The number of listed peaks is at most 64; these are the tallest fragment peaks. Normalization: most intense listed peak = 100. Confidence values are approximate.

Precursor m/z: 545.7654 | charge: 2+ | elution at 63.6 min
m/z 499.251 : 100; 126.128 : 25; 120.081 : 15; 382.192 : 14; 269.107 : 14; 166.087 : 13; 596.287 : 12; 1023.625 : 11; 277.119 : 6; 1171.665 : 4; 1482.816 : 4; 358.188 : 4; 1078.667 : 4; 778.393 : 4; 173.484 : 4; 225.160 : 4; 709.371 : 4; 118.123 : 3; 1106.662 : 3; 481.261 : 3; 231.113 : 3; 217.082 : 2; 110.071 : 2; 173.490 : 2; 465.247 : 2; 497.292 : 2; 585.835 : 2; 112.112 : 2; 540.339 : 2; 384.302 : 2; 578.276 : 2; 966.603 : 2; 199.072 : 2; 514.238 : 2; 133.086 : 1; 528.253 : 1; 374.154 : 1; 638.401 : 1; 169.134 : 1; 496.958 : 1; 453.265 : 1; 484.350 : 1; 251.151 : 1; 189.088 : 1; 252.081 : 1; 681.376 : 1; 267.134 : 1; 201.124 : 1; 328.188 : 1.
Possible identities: {"MHLVDISEF": 0.99}
Molecular formula: C49H75N11O15S
Theoretical neutral mass: 1089.5165 Da
Share of listed intensity explained: 31%
Bond coverage: 6 of 8
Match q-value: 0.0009
Species: Homo sapiens
Neutral mass: 1089.516 Da
Explained peaks: 110.071 (H immonium), 120.081 (F immonium), 166.087 (y1+), 269.107 (b2+), 277.119 (y2-H2O+), 328.188 (int(LVD)), 382.192 (b3+), 453.265 (a4+), 465.247 (int(HLVD)), 481.261 (b4+), 578.276 (b5-H2O+), 596.287 (b5+), 681.376 (a6+), 709.371 (b6+), 778.393 (b7-H2O+)

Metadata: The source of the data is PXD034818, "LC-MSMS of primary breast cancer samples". Sample source (organism): Homo sapiens. The sample: material: primary breast tumour tissue; clinical group: breast cancer; treatment: none (no chemotherapy before resection); extract: MHC class I-associated peptides. No enzymatic digestion preceded the measurement of these peptides. Measurements were performed with Orbitrap Fusion as the instrument.